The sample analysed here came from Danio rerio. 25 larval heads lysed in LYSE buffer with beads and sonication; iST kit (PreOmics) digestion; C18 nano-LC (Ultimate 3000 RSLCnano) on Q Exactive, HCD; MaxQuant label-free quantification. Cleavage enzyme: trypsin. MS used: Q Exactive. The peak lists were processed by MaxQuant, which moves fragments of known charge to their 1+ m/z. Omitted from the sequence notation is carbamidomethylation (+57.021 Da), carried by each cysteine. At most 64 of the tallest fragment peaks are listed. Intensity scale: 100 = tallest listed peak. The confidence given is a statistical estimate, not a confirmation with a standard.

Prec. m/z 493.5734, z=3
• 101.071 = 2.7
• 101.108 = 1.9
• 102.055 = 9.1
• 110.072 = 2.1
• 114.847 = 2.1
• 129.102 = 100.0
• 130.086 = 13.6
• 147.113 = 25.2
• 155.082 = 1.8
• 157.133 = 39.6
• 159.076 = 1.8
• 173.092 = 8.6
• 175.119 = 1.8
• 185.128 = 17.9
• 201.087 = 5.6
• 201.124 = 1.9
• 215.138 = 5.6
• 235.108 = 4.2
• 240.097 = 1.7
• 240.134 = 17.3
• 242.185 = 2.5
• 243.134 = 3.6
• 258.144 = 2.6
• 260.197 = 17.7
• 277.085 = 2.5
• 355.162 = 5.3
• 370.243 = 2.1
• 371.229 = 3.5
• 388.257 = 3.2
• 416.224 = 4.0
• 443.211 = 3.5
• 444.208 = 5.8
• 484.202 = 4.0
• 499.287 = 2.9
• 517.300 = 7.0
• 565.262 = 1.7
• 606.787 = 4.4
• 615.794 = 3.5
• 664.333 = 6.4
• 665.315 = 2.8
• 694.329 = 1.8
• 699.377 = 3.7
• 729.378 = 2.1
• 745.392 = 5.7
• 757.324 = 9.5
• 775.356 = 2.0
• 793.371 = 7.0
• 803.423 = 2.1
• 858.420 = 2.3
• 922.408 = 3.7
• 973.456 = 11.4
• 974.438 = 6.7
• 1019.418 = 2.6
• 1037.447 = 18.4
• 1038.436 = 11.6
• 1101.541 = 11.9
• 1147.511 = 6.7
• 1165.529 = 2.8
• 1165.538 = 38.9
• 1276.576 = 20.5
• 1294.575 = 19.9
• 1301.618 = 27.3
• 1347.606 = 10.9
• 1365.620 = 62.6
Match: LAEKDEEM(+15.99)EQIK [99%]
Chemical formula: C61H103N15O25S
Theoretical neutral mass: 1477.6970 Da
Error: +0.9 ppm
Source protein: Myosin, heavy polypeptide 2, fast muscle specific isoform X1 (myhz2, Q6IQX1)
Protein's organism: Danio rerio
Observed mass: 1477.698 Da
Order taken from the database: none
Fragment assignments: y1 at 147.113, y2 at 260.197, y3 at 388.257, y4 at 517.300, y5 at 664.333, y6 at 793.371, y7 at 922.408, y8 at 1037.447, y9 at 1165.538, y10 at 1294.575, y11 at 1365.620, b2 at 185.128, y1-H2O at 129.102, y1-NH3 at 130.086, y2-H2O at 242.185, y3-H2O at 370.243, y3-NH3 at 371.229, y4-H2O at 499.287, y6-CH4SO at 729.378, y6-H2O at 775.356, y7-CH4SO at 858.420, y9-CH4SO at 1101.541, y10-H2O at 1276.576, y11-CH4SO at 1301.618, y11-H2O at 1347.606, a2 at 157.133, AE-CO internal at 173.092, AE internal at 201.087, EK-H2O internal at 240.134, EK internal at 258.144, EM(+15.99) internal at 277.085, AEKD internal at 444.208, imm. Q at 101.071, imm. K at 101.108, imm. E at 102.055